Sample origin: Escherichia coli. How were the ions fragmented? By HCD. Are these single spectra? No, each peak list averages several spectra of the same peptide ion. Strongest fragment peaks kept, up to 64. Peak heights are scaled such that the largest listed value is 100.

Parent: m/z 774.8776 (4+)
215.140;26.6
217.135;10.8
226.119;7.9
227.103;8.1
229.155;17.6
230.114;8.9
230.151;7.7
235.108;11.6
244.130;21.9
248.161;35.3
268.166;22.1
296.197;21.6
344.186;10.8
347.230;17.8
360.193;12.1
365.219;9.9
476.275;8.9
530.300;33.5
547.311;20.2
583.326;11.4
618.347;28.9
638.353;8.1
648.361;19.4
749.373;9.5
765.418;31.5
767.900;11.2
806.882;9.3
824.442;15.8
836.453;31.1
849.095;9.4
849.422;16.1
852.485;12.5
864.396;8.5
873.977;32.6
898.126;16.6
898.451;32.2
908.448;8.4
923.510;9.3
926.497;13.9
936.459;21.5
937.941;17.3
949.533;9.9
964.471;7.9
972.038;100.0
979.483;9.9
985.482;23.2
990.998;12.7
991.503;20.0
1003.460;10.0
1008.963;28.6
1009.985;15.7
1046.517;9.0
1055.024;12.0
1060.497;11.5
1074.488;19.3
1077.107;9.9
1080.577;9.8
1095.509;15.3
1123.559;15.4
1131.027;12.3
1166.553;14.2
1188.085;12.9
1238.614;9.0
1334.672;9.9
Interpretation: AAFDFAVEHQSVERWQDMLAFAAEVTK, very high
PTMs: none
Elemental formula: C140H206N36O42S
Theoretical neutral mass: 3095.4811 Da
Bonds covered: 17 of 26
Protein: ATP synthase subunit delta (atpH, P0ABA4)
Residues: 14-40
Order not fixed by the main ion series: A6-V7, S11-D17, T26-K27
Peaks accounted for:
248.161 → y2
347.230 → y3
476.275 → y4
547.311 → y5
618.347 → y6
765.418 → y7
836.453 → y8
949.533 → y9
1080.577 → y10
990.998 → y17 2+
1055.024 → y18 2+
1123.559 → y19 2+
749.373 → y19 3+
1188.085 → y20 2+
849.095 → y22 3+
898.126 → y23 3+
936.459 → y24 3+
985.482 → y25 3+
1008.963 → b17 2+
1074.488 → b18 2+
1131.027 → b19 2+
1166.553 → b20 2+
230.151 → y2-H2O
1046.517 → y18-NH3 2+
849.422 → y22 3+ M+1
898.451 → y23 3+ M+1
991.503 → y17 2+ M+1